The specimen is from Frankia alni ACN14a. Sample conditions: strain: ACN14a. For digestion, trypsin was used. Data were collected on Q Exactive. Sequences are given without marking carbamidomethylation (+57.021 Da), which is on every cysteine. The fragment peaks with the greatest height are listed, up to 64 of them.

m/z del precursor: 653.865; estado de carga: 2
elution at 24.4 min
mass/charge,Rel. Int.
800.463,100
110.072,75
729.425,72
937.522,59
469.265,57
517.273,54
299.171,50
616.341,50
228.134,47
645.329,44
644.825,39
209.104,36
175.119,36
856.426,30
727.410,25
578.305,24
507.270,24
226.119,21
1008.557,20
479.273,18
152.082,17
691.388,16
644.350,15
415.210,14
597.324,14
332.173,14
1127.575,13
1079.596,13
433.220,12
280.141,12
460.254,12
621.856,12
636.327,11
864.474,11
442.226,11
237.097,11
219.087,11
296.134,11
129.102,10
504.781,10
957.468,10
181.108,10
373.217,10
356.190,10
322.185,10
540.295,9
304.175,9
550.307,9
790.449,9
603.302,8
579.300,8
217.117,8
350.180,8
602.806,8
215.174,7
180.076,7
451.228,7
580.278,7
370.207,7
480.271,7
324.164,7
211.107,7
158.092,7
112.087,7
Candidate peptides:
* LNAAHALVGSPTR (0.99)
Mods: none | Elemental formula: C56H95N19O17 | Calculated mass: 1305.7153 Da | Explained intensity: 66% | Backbone bonds with an ion: 11 of 12 | Species: Frankia alni | Observed mass: 1305.715 Da | Order not fixed by the main ion series: P11-T12
Peak annotations: 110.072 (imm H), 112.087 (imm R-NH3), 158.092 (y1-NH3), 175.119 (y1), 181.108 (int AH-CO), 209.104 (int AH), 211.107 (b2-NH3), 228.134 (b2), 280.141 (int AAH), 299.171 (b3), 322.185 (int HAL), 356.190 (y3-NH3), 370.207 (b4), 373.217 (y3), 460.254 (y4), 469.265 (y9^2), 479.273 (a5), 504.781 (y10^2), 507.270 (b5), 517.273 (y5), 550.307 (a6), 578.305 (b6), 597.324 (y12^2), 616.341 (y6), 691.388 (b7), 729.425 (y7), 800.463 (y8), 937.522 (y9), 1008.557 (y10), 1079.596 (y11)